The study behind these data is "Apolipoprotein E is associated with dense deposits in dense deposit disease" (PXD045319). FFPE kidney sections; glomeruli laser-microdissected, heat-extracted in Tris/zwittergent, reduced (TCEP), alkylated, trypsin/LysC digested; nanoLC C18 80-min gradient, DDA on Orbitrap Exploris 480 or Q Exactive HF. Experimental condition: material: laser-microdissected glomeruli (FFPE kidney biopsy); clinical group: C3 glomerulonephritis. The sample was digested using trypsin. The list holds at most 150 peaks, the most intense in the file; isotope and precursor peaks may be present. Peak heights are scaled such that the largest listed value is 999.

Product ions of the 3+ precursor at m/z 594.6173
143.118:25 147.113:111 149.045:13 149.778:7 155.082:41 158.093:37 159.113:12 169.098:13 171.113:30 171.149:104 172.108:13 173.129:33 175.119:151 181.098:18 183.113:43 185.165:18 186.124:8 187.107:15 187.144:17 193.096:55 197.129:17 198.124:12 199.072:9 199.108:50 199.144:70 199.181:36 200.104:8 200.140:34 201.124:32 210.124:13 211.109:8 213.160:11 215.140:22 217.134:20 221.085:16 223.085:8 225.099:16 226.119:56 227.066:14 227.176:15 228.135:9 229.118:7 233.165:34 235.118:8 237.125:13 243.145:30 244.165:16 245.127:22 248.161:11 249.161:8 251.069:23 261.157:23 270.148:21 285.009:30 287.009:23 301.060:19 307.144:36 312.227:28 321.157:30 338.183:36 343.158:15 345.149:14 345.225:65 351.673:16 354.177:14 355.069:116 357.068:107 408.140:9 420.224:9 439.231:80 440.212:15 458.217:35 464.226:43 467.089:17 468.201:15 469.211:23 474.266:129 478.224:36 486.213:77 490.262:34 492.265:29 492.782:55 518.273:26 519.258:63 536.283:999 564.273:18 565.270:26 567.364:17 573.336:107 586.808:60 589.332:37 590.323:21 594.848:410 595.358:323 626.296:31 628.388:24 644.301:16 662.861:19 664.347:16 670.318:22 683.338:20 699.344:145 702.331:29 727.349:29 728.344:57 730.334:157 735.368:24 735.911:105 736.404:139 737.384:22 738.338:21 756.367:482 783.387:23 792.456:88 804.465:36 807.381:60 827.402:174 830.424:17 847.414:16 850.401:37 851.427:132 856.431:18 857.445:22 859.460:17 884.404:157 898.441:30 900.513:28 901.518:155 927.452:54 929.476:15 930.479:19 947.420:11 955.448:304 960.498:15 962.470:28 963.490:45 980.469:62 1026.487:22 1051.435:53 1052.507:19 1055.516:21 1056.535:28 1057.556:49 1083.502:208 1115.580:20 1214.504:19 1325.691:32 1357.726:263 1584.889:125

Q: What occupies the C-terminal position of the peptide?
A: Arginine (R)

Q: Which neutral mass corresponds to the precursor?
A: 1780.830 Da. Working: subtract the proton mass 1.00728 from the m/z, then multiply by 3.

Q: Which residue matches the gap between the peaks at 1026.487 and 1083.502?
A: Subtraction gives 57.015, which matches the residue mass of glycine (G) (57.021).

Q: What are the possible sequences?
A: FNSHPFPGAAGYPTYR
Assignment confidence: 0.99

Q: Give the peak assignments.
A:
mz,ion
536.28,y4
756.37,y6
955.45,b9
1083.50,b11
827.40,y7
730.33,b6
884.40,b8
175.12,y1
699.34,y5
439.23,y3
486.21,b4
519.26,y4-NH3
226.12,int. PGA
927.45,a9
199.11,int. PT
155.08,int. PG
158.09,y1-NH3
338.18,y2
478.22,b9 2+
458.22,a4
898.44,y8
171.11,int. PT-CO
321.16,a3
518.27,y4-H2O
469.21,b9-H2O 2+
1026.49,b10
245.13,int. PF
217.13,int. PF-CO
1052.51,y10
181.10,int. PT-H2O
225.10,int. SH
468.20,b4-H2O
354.18,int. PGAAG
235.12,int. HP
200.10,int. GAA

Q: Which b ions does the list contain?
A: b4, b6, b8, b9, b10 and b11.

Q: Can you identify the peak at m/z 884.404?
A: Peak m/z 884.404 -> b8: the first 8 residues (FNSHPFPG), charge 1+.